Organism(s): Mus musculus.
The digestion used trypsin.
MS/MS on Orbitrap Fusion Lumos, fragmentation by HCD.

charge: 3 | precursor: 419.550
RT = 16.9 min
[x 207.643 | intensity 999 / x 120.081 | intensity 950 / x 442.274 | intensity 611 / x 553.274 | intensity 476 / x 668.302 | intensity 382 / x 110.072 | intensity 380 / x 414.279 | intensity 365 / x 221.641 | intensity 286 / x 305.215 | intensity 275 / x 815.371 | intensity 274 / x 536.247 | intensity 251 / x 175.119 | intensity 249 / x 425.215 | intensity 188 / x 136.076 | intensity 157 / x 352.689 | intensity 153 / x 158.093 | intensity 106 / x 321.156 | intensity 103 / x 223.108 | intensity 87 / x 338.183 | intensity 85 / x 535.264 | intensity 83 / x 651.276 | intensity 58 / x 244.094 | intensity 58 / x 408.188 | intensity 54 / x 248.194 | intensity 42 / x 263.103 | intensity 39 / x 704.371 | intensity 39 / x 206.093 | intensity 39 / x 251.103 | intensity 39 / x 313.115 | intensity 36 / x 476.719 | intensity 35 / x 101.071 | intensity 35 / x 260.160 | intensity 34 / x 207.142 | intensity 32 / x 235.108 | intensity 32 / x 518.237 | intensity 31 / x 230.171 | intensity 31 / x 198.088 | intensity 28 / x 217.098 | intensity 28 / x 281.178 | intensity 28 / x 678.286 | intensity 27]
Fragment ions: 175.119 [y1]; 338.183 [y2]; 425.215 [y3]; 553.274 [y4]; 668.302 [y5]; 815.371 [y6]; 408.188 [y6++]; 442.274 [b1]; 221.641 [b1++]; 704.371 [b3]; 352.689 [b3++]; 158.093 [y1-NH3]; 321.156 [y2-NH3]; 535.264 [y4-H2O]; 536.247 [y4-NH3]; 651.276 [y5-NH3]; 414.279 [a1]; 223.108 [internal-SY-CO]; 235.108 [internal-FD-CO]; 244.094 [internal-DQ]; 251.103 [internal-SY]; 263.103 [internal-FD]; 101.071 [Q immonium]; 110.072 [H immonium]; 120.081 [F immonium]; 136.076 [Y immonium]; 305.215 [intact tag]
First choice: [+304.2071]-HFDQSYR, probability 99%
Modifications: a TMTpro tag on the N-terminus
Chemical formula: C50[13C]7H82N14[15N]2O16
Monoisotopic mass: 1255.6270 Da
Cleavages seen: 6 of 6
Precursor neutral mass: 1255.628 Da